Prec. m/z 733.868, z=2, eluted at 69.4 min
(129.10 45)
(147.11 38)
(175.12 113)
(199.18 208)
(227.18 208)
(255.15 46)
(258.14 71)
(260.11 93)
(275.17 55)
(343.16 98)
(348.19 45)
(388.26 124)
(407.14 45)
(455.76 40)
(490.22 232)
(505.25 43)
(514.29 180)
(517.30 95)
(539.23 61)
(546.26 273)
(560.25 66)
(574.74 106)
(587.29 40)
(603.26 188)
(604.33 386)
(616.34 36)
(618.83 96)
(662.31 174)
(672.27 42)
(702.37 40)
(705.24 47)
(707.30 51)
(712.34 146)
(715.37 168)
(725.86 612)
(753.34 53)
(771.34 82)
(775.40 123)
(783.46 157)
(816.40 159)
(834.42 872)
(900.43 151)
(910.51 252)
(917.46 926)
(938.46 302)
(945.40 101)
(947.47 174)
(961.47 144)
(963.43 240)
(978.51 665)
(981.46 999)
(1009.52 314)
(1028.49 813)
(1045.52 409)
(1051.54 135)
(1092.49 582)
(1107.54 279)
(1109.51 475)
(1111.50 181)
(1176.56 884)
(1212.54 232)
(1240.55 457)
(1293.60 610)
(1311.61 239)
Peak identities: 147.11 is y1 +K | 275.17 is y2 +Q | 388.26 is y3 +L | 517.30 is y4 +E | 604.33 is y5 +S | 834.42 is y7 +TE | 981.46 is y8 +M(ox) | 1109.51 is y9 +Q | 1240.55 is y10 +M | 227.18 is b2 +LL | 129.10 is y1-H2O | 258.14 is y2-NH3 | 715.37 is y6-H2O | 917.46 is y8-CH4SO | 1045.52 is y9-CH4SO | 1092.49 is y9-NH3 | 546.26 is y9-H2O 2+ | 1176.56 is y10-CH4SO | 199.18 is a2 | 407.14 is internal MQM(ox)
Candidates:
* LLMQM(ox)TESELQK	almost certain
PTMs: oxidation on M5
Explained intensity: 48%
Bond coverage: 9 of 11
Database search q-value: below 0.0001
Source protein: Pyrophosphate--fructose 6-phosphate 1-phosphotransferase (BN1205_067980, B9Q857)
Protein positions: 439-450
Residues the ladder does not order: T6-E7

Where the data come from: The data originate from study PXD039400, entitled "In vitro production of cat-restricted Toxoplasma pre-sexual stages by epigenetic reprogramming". Species in the dataset: Homo sapiens and Toxoplasma gondii RH. Experimental condition: strain: RH AP2XII-1 mAID / AP2XI-2 mAID; material: infected human foreskin fibroblast cells; genotype: AP2XII-1 and AP2XI-2 conditional double knockdown (auxin-inducible degron); treatment: indole-3-acetic acid (AP2 depletion); time: 48 h; medium: DMEM with 10% fetal bovine serum. Proteins were cut into peptides with trypsin. The spectra were recorded on Q Exactive HF.